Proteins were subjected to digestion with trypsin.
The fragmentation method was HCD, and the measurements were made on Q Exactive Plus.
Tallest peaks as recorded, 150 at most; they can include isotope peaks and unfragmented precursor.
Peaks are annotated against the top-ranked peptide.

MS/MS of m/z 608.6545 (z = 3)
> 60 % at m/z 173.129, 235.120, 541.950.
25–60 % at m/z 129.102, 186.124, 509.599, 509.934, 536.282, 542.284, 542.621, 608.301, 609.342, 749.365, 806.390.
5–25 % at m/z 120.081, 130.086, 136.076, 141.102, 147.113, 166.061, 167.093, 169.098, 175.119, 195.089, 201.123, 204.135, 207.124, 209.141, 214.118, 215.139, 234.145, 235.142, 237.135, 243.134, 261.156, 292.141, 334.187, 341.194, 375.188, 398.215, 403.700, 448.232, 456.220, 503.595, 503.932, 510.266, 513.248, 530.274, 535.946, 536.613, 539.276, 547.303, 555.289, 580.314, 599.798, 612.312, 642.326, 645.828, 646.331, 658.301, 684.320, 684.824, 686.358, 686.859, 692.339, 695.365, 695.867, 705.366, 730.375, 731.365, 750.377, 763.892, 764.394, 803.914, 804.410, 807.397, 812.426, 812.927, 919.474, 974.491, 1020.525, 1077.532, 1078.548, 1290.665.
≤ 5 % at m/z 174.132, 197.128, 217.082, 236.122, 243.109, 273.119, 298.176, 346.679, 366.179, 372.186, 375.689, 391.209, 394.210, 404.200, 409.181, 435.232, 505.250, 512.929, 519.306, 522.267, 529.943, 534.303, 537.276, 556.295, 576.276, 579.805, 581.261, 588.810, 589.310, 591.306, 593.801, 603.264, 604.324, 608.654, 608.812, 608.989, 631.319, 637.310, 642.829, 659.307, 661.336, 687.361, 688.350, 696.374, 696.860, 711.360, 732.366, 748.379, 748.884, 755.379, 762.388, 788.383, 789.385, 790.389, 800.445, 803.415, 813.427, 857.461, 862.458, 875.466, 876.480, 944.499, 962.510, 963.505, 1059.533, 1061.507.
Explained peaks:
- y1 +K, 147.113
- y2 +G, 204.135
- y3 +H, 341.194
- y4 +D, 456.220
- y5 +V, 555.289
- y6 +H[Carbamidomethyl], 749.365
- y6++, 375.188
- y7 +G, 806.390
- y7++, 403.700
- y8 +I, 919.474
- y9 +T, 1020.525
- y10 +G, 1077.532
- y10++, 539.276
- y11++ +V, 588.810
- y12 +N, 1290.665
- y12++, 645.828
- y13++ +V, 695.365
- y14++ +H, 763.892
- y14+++, 509.599
- y15++ +P, 812.426
- y15+++, 541.950
- b2 +SL, 201.123
- b3 +P, 298.176
- b4 +H, 435.232
- b5 +V, 534.303
- y1-H2O, 129.102
- y1-NH3, 130.086
- y2-H2O, 186.124
- y5-H2O, 537.276
- y6-H2O, 731.365
- y6-H2O++, 366.179
- y7-H2O, 788.383
- y10-H2O, 1059.533
- y10-H2O++, 530.274
- y11-H2O++, 579.805
- y12-NH3++, 637.310
- y13-H2O++, 686.358
- y13-NH3++, 686.859
- y14-NH3++, 755.379
- y15-H2O++, 803.415
- y15-NH3++, 803.914
- b6-NH3, 631.319
- b8-NH3++, 394.210
- a2, 173.129
- prec+++, 608.654
- internal PHV, 334.187
- internal NVGT, 372.186
- internal H[Carbamidomethyl]VD, 409.181
- internal PHVN, 448.232
- internal PHVNVG, 604.324
- a2 isotope, 174.132
- y6++ isotope, 375.689
- y7++ isotope, 404.200
- y14+++ isotope, 509.934
- y14+++ 2nd isotope, 510.266
- y15+++ isotope, 542.284
- y15+++ 2nd isotope, 542.621
- y5 isotope, 556.295
- y11++ isotope, 589.310
- prec+++ isotope, 608.989
- y12++ isotope, 646.331
- y13-NH3++ isotope, 687.361
- y13++ isotope, 695.867
- y13++ 2nd isotope, 696.374
- y6-H2O isotope, 732.366
- y14++ isotope, 764.394
- y7-H2O isotope, 789.385
- y15-NH3++ isotope, 804.410
- y7 isotope, 807.397
- y15++ isotope, 812.927
- y15++ 2nd isotope, 813.427
Rank 1: SLPHVNVGTIGH[Carbamidomethyl]VDHGK
Confidence: 60%
Not ruled out: SLPHVNVGTIGHVDH[Carbamidomethyl]GK, 10%; something unlisted, 30%
Localization is not certain.
Neutral mass: 1822.942 Da